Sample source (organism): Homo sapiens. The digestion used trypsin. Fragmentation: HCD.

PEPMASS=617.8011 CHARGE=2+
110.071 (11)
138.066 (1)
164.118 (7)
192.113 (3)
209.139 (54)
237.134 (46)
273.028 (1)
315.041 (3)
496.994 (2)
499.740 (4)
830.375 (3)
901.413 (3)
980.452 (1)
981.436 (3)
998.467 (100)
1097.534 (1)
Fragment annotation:
mz,ion
110.071,immonium H
209.139,a2
237.134,b2
499.740,y9++
830.375,y7
901.413,y8
980.452,y9-H2O
981.436,y9-NH3
998.467,y9
1097.534,y10
Rank 1: HVPASSGYNFR (strong, 90%)
Modified residues: none | Molecular formula: C55H79N17O16 | Theoretical neutral mass: 1233.5891 Da | Mass error: -1.2 ppm | Bonds covered: 4 of 10 | Neutral mass: 1233.588 Da | Order not fixed by the main ion series: S5-R11